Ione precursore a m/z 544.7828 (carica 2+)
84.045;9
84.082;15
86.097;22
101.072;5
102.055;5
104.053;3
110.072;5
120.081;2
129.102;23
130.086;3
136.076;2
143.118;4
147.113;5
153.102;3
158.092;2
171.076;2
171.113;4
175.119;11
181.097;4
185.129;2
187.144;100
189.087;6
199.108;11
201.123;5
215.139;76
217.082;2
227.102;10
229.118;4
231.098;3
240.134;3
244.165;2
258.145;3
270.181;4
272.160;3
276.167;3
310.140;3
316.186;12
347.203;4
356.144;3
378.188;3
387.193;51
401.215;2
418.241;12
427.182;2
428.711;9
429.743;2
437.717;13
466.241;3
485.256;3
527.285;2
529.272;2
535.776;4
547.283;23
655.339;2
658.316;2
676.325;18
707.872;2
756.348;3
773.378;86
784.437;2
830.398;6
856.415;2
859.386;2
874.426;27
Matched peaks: 175.119 y1 +R, 276.167 y2 +T, 347.203 y3 +A, 418.241 y4 +A, 547.283 y5 +E, 676.325 y6 +E, 773.378 y7 +P, 387.193 y7²⁺, 874.426 y8 +T, 437.717 y8²⁺, 215.139 b2 +TL, 316.186 b3 +T, 158.092 y1-NH3, 401.215 y4-NH3, 529.272 y5-H2O, 658.316 y6-H2O, 756.348 y7-NH3, 378.188 y7-H2O²⁺, 856.415 y8-H2O, 428.711 y8-H2O²⁺, 485.256 y9-H2O²⁺, 187.144 a2, 535.776 precursor-H2O²⁺, 171.113 int(TP-CO), 181.097 int(TP-H2O), 199.108 int(TP), 227.102 int(PE), 356.144 int(PEE), 427.182 int(PEEA), 84.045 imm(E-H2O), 86.097 imm(L/I), 102.055 imm(E)
Rank 1: TLTPEEAATR
Match confidence: firm, 99%
PTMs: none; Calculated mass: 1087.5510 Da; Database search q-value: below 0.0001; Protein: TssC1 N-terminal domain-containing protein (MXAN_0113, Q1DG27); Measured neutral mass: 1087.551 Da; Residues whose order the peaks leave open: T1-L2

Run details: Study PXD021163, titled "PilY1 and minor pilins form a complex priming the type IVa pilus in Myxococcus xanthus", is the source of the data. Sample organism: Myxococcus xanthus DK 1622. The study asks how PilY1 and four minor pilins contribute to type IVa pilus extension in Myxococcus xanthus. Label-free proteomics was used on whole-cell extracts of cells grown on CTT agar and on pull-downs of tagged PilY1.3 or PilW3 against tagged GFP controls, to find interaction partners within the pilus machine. Experimental condition: strain: DK1622 derivative. Peptides were produced with trypsin as the protease. MS/MS acquired on Q Exactive.